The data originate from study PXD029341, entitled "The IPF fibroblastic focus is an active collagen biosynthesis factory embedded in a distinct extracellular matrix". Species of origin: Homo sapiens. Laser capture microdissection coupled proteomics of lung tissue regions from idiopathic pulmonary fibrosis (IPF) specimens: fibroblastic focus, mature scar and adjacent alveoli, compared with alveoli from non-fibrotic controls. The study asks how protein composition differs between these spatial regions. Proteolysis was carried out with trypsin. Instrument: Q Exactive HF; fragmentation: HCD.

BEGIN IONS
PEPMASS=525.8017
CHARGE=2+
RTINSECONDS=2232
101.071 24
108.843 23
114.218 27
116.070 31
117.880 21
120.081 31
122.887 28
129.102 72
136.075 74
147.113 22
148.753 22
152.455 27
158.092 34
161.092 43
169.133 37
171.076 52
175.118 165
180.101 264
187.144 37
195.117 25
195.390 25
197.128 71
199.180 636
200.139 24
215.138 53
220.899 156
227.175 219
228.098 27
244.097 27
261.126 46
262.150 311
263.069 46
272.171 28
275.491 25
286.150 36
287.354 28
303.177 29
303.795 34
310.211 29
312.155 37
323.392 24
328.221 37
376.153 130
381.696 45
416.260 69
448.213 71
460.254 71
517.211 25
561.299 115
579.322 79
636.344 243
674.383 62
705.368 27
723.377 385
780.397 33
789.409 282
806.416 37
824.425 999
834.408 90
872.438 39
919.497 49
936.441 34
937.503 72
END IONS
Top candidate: LLTSGYLQR, probability 99%
Formula: C47H79N13O14
Error: +1.8 ppm
Bond coverage: 8 of 8
Observed mass: 1049.589 Da
Stretches of unproven order: none
Peak labels: 175.12 -> y_1, 303.18 -> y_2, 416.26 -> y_3, 579.32 -> y_4, 636.34 -> y_5, 723.38 -> y_6, 824.43 -> y_7, 937.50 -> y_8, 227.18 -> b_2, 328.22 -> b_3, 158.09 -> y_1-NH3, 286.15 -> y_2-NH3, 705.37 -> y_6-H2O, 806.42 -> y_7-H2O, 919.50 -> y_8-H2O, 460.25 -> y_8-H2O++, 310.21 -> b_3-H2O, 199.18 -> a_2, 187.14 -> internal-LT-CO, 197.13 -> internal-LT-H2O, 215.14 -> internal-LT, 101.07 -> imm Q, 136.08 -> imm Y